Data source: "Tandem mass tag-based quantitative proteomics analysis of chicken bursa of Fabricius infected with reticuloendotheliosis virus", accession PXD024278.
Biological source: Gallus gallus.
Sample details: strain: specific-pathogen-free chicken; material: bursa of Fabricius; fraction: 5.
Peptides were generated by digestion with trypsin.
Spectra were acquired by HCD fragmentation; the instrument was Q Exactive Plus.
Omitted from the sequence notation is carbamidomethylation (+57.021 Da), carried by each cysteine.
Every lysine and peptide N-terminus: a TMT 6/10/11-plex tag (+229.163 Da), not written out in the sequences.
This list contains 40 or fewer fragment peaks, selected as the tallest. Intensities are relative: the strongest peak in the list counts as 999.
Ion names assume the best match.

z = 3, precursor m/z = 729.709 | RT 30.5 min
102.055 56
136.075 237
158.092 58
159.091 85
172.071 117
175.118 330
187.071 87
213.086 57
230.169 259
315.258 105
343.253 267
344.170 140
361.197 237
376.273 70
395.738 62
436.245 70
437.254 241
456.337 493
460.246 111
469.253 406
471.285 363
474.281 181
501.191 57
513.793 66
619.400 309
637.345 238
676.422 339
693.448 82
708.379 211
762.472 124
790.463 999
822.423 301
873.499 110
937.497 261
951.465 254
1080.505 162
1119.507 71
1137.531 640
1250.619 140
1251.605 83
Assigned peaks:
y_1: 175.118
y_2: 361.197
y_3: 474.281
y_4: 637.345
y_5: 708.379
y_6: 822.423
y_7: 951.465
y_8: 1080.505
y_9: 1137.531
y_10: 1250.619
b_1: 343.253
b_2: 456.337
b_3: 619.400
b_4: 676.422
b_5: 790.463
b_6: 937.497
y_1-NH3: 158.092
y_2-NH3: 344.170
b_6-CH4SO: 873.499
a_1: 315.258
a_5: 762.472
GN internal: 172.071
GE internal: 187.071
E immonium: 102.055
Y immonium: 136.075
W immonium: 159.091
intact tag: 230.169
Proposed peptide: ILYGNM(+15.99)LGEENAYLWR (confident)
Modified residues: oxidation on M6
Molecular formula: C97[13C]4H152N23[15N]O28S
Explained intensity: 80%
Cleavages seen: 15 of 15
Measured neutral mass: 2186.105 Da
Order taken from the database: none